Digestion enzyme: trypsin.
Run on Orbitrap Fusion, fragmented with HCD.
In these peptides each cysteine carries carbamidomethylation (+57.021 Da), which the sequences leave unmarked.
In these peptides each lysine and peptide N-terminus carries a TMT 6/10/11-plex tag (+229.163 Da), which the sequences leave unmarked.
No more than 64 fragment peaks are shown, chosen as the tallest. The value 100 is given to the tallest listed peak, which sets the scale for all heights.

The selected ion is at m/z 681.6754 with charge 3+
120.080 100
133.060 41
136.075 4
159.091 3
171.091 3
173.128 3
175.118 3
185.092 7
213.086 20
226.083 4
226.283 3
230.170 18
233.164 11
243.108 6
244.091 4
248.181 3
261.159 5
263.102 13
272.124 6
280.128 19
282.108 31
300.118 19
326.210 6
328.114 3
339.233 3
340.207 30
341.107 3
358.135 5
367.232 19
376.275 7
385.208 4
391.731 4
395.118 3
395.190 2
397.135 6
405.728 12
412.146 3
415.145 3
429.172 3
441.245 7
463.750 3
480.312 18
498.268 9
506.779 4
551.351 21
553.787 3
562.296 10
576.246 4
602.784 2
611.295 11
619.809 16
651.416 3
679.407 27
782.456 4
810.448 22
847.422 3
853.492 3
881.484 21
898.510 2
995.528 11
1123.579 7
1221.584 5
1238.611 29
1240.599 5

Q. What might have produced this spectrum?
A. {"HIAQMANQDPDSILFN": "99%"}

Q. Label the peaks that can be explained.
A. 120.080 is imm F; 133.060 is y1; 185.092 is int DP-CO; 213.086 is int DP; 230.170 is whole tag; 233.164 is int LF-CO; 243.108 is int NQ; 244.091 is int QD; 261.159 is int LF; 263.102 is y2-NH3; 280.128 is y2; 282.108 is int PDS-H2O; 300.118 is int PDS; 328.114 is int DPD; 339.233 is a1; 340.207 is b4++; 358.135 is int NQD; 367.232 is b1; 405.728 is b5++; 415.145 is int DPDS; 429.172 is int ANQD; 441.245 is b6++; 480.312 is b2; 498.268 is b7++; 551.351 is b3; 553.787 is b8-NH3++; 562.296 is b8++; 611.295 is b9-NH3++; 619.809 is b9++; 651.416 is a4; 679.407 is b4; 782.456 is a5; 810.448 is b5; 853.492 is a6; 881.484 is b6; 995.528 is b7; 1123.579 is b8; 1221.584 is b9-NH3; 1238.611 is b9

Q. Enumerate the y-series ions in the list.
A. y1 and y2.

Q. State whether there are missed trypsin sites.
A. It has none.

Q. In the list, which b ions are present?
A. b1, b2, b3, b4, b5, b6, b7, b8 and b9.